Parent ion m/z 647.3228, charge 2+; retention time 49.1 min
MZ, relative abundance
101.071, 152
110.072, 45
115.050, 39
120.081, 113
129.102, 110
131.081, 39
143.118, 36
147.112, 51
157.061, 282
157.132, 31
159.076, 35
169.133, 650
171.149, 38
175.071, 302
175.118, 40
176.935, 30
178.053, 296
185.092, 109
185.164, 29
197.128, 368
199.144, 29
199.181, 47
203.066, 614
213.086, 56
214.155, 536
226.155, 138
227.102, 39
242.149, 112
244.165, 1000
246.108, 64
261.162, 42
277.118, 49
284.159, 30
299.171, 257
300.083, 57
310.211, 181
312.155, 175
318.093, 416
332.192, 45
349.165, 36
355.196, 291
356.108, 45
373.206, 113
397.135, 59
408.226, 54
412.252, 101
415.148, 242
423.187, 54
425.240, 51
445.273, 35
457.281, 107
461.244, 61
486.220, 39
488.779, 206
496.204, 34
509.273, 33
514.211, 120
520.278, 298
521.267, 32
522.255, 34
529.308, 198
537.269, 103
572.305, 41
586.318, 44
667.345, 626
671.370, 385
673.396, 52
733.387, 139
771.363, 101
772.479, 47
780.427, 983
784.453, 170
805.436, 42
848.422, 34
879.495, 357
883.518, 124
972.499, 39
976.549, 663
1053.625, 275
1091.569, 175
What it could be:
1. SDDPVLFFEPK	very high
Elemental formula: C61H88N12O19; Calculated mass: 1292.6289 Da; Precursor error: +1.7 ppm; Stretches of unproven order: S1-D2
Assigned peaks:
- 120.08: imm F
- 129.10: y1-H2O
- 147.11: y1
- 169.13: int(PV-CO)
- 175.07: a2
- 185.09: int(DP-CO)
- 197.13: int(PV)
- 203.07: b2
- 213.09: int(DP)
- 226.16: y2-H2O
- 227.10: int(EP)
- 244.17: y2
- 261.16: int(LF)
- 277.12: int(FE)
- 300.08: b3-H2O
- 310.21: int(PVL)
- 312.16: int(DPV)
- 318.09: b3
- 355.20: y3-H2O
- 373.21: y3
- 397.14: b4-H2O
- 408.23: int(LFF)
- 415.15: b4
- 425.24: int(DPVL)
- 457.28: int(PVLF)
- 486.22: a5
- 488.78: y8²⁺
- 496.20: b5-H2O
- 514.21: b5
- 520.28: y4
- 537.27: int(LFFE)
- 667.35: y5
- 733.39: int(PVLFFE)
- 780.43: y6
- 879.50: y7
- 976.55: y8
- 1091.57: y9

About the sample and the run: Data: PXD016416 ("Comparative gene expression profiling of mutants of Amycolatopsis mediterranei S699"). Species sampled: Amycolatopsis mediterranei S699. The sample: material: cells. The protease here was trypsin. Instrument: Q Exactive.